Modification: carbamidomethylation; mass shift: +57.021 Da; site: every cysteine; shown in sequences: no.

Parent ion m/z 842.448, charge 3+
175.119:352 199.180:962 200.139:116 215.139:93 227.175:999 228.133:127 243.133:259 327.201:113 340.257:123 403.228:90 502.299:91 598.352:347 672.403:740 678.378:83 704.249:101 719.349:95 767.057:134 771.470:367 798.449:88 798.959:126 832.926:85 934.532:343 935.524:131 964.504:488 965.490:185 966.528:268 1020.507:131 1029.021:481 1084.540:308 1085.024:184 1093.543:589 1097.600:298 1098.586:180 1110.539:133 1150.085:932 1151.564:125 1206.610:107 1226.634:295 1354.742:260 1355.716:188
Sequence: LLIEEGCDIKKEYYVGLVLDR, 99%
Chemical formula: C114H185N27O35S
Matched intensity: 82%
Backbone bonds with an ion: 15 of 20
From protein: Succinate--CoA ligase [ADP-forming] subunit beta (sucC, A0ABN3Z9V8)
Protein's organism: Bacillus atrophaeus
Precursor neutral mass: 2524.322 Da
Marked peaks: 175.119 is y(1) | 199.180 is a(2) | 215.139 is int. IE-CO | 227.175 is b(2) | 243.133 is int. IE | 340.257 is b(3) | 403.228 is y(3) | 502.299 is y(4) | 598.352 is b(5) | 672.403 is y(6) | 767.057 is y(19)^3+ | 771.470 is y(7) | 798.449 is y(13)^2+ | 934.532 is y(8) | 964.504 is y(16)^2+ | 1020.507 is y(17)-NH3^2+ | 1029.021 is y(17)^2+ | 1084.540 is y(18)-H2O^2+ | 1085.024 is y(18)-NH3^2+ | 1093.543 is y(18)^2+ | 1097.600 is y(9) | 1150.085 is y(19)^2+ | 1206.610 is y(20)^2+ | 1226.634 is y(10) | 1354.742 is y(11)

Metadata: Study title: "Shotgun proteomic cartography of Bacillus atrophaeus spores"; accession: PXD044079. Species of origin: Bacillus atrophaeus ATCC 9372. Shotgun proteomics was used to catalogue the proteome of Bacillus atrophaeus spores, a biological indicator used to test decontamination procedures. Four spore protein samples were analysed. Enzyme used for proteolysis: trypsin. The instrument in this experiment was Q Exactive HF.